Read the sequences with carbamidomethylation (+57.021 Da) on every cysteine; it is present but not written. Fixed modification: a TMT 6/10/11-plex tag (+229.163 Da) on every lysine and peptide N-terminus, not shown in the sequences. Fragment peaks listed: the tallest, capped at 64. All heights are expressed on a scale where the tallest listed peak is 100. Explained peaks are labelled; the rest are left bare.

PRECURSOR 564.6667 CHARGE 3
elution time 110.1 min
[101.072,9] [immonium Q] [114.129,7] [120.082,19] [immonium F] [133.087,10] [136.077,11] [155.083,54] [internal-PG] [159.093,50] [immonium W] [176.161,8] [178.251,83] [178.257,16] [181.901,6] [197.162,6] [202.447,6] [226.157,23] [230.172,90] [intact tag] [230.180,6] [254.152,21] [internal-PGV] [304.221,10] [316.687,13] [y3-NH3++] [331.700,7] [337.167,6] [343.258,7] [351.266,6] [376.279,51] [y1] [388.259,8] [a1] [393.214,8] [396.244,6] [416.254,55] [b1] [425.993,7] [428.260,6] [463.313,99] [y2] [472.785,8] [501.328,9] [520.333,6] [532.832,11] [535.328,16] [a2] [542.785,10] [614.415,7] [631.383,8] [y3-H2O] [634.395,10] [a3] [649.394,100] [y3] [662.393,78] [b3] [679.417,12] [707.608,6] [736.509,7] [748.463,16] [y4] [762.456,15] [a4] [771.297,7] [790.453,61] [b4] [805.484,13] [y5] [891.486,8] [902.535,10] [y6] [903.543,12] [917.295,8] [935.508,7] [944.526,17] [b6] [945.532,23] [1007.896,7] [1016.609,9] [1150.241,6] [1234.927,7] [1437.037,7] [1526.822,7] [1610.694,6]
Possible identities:
1) WFVQPGVWSK (0.99)
Formula: C78[13C]8H124N16[15N]2O17
Calculated monoisotopic mass: 1690.9601 Da
Precursor mass error: +10.7 ppm
Matched intensity: 65%
Bond coverage: 8 of 9
From protein: Phosphohistidine phosphatase, SixA (Dhaf_2108, B8FS06)
Organism: Desulfitobacterium hafniense
Precursor neutral mass: 1690.978 Da

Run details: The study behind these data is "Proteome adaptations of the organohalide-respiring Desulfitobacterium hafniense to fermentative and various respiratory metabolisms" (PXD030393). Species sampled: Desulfitobacterium hafniense DCB-2. Experimental condition: strain: DCB-2; material: cells; extract: OFF-Gel peptide fraction; fraction: 12. Cleaved with trypsin. How were the spectra acquired? On Orbitrap Fusion Lumos, using HCD.